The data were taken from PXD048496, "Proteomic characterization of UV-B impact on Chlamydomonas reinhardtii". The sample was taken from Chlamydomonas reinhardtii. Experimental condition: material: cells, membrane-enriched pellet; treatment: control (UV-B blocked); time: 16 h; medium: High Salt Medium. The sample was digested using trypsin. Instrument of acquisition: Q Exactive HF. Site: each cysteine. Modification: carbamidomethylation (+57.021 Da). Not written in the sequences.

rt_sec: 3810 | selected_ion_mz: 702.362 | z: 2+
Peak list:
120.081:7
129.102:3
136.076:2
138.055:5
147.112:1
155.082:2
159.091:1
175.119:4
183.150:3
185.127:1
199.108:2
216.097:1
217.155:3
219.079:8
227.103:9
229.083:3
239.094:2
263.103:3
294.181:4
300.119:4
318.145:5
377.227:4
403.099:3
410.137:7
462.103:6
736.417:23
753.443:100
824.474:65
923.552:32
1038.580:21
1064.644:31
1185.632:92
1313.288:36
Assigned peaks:
175.119: y1
753.443: y6
377.227: y6²⁺
824.474: y7
923.552: y8
1038.580: y9
1185.632: y10
219.079: b2
736.417: y6-NH3
155.082: b2-CH4SO
263.103: int(FD)
294.181: int(PPV)
410.137: int(M[Oxidation]FD)
120.081: immonium F
159.091: immonium W
Putative peptide: AM[Oxidation]FDVAPPVVWR
Probability: 99%
Mods: oxidation on M2; Elemental formula: C66H98N16O16S; Monoisotopic mass: 1402.7067 Da; Share of listed intensity explained: 75%; Backbone bonds with an ion: 6 of 11; Protein: peptidylprolyl isomerase (CHLRE_01g001750v5, A8JD56); Protein's organism: Chlamydomonas reinhardtii; Residues whose order the peaks leave open: A1-M2, P7-W11